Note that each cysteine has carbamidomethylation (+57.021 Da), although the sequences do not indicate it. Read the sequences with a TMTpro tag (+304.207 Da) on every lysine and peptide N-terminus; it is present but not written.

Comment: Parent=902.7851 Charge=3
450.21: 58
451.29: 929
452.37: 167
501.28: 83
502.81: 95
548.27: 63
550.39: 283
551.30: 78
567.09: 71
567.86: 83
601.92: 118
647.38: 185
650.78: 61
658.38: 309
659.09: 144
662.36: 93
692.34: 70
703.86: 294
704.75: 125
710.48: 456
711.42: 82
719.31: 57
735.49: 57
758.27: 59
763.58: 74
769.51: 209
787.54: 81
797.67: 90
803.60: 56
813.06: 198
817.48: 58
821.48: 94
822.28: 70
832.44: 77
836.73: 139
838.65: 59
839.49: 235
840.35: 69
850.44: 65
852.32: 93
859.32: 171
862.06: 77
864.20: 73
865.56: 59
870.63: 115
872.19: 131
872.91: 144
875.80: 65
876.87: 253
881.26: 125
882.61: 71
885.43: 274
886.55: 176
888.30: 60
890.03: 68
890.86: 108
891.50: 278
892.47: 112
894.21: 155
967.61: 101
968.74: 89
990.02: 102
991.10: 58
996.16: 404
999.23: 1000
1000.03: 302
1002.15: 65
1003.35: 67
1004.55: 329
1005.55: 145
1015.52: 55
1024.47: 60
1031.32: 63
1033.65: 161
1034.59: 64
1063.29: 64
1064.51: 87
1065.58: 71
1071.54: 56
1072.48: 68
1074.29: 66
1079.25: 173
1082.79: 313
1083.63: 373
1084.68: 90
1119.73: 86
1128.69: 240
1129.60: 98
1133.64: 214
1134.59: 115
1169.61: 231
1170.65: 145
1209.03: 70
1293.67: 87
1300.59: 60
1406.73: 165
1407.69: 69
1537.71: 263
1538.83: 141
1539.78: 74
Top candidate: DLETQIECLMSDQECVK
Estimated probability: 99%
Competing matches: none in contention
Mods: only the fixed ones
Molecular formula: C100[13C]14H190N24[15N]4O40S3
Calculated monoisotopic mass: 2705.3207 Da
Mass error: +4.7 ppm
Explained intensity: 56%
Bond coverage: 14 of 16
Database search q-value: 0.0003
Order taken from the database: D1-E3
Assignments: 451.29 y1+ | 452.37 y1+ 13C | 550.39 y2+ | 551.30 y2+ 13C | 647.38 b8++ | 650.78 y8++ | 662.36 b3+ | 703.86 b9++ | 710.48 y3+ | 711.42 y3+ 13C | 735.49 a4+ | 763.58 b4+ | 769.51 b10++ | 787.54 y10++ | 813.06 b11++ | 821.48 y4-H2O+ | 839.49 y4+ | 840.35 y4+ 13C | 870.63 b12++ | 891.50 b5+ | 892.47 b5+ 13C | 967.61 y5+ | 990.02 b14-H2O++ | 999.23 b14++ | 1004.55 b6+ | 1005.55 b6+ 13C | 1064.51 y6-H2O+ | 1079.25 b15++ or y15-NH3++ | 1082.79 y6+ | 1119.73 b16-H2O++ | 1128.69 b16++ | 1133.64 b7+ | 1134.59 b7+ 13C | 1169.61 y7+ | 1170.65 y7+ 13C | 1293.67 b8+ | 1300.59 y8+ | 1406.73 b9+ | 1407.69 b9+ 13C | 1537.71 b10+ | 1538.83 b10+ 13C

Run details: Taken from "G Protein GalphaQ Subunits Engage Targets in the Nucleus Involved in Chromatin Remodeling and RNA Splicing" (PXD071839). This sample is of Homo sapiens origin. Conditions of this sample: strain: HEK293A; material: cells; extract: streptavidin pulldown of biotinylated proteins; multiplexed conditions: Galphaq(Q209L)-TurboID, Galphaq(wild type)-TurboID, TurboID-CaaX control. The peptides come from proteins digested with trypsin. Spectra from Orbitrap Fusion, fragmentation method CID. Fragment m/z values are accurate only to about 0.5.